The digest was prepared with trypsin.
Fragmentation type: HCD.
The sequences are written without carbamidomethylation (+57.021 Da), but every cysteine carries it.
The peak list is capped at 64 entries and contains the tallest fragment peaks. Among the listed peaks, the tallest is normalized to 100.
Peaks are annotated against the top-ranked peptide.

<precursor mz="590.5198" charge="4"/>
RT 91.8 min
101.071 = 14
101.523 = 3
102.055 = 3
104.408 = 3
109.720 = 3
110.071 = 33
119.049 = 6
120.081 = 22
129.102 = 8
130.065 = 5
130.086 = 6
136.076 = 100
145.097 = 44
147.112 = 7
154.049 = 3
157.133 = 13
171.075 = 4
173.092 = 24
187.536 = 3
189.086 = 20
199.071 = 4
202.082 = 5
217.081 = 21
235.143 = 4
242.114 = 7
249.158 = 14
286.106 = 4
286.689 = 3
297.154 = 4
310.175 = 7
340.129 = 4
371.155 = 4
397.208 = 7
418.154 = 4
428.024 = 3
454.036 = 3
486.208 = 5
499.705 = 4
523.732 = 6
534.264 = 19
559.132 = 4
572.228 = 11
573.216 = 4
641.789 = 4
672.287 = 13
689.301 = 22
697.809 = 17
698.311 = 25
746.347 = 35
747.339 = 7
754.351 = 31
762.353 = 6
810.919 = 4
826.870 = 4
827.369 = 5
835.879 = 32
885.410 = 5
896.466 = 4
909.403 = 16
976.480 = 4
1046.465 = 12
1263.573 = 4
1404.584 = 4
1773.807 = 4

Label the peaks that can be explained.
immonium Y at 136.076, a2 at 145.097, y6 at 746.347, immonium H at 110.071, y13++ at 835.879, y12++ at 754.351, y11++ 13C at 698.311, b2 at 173.092, b7 at 689.301, immonium F at 120.081, internal-SE at 217.081, internal-SE-CO at 189.086, y4 at 534.264, y11++ at 697.809, y7 at 909.403, b7-NH3 at 672.287, y8 at 1046.465, b6-H2O at 572.228, y1-H2O at 129.102, y2 at 310.175, b3-H2O at 242.114, y1 at 147.112, y3 at 397.208, y1-NH3 at 130.086, y8++ at 523.732, internal-NSFH at 486.208, internal-SN at 202.082, y13-NH3++ at 827.369, y14++ at 885.410, y13-H2O++ at 826.870, b6-NH3 at 573.216, internal-SE-H2O at 199.071, internal-SESN at 418.154, b4-H2O at 371.155, immonium E at 102.055

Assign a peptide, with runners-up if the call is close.
TASESNVYLNSFHYPDHSYK
ID confidence: very high

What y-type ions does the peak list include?
y1, y2, y3, y4, y6, y7, y8, y11, y12, y13 and y14.

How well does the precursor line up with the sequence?
The deviation from the calculated m/z of 590.5211 is -2.2 ppm.

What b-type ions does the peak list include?
b2 and b7.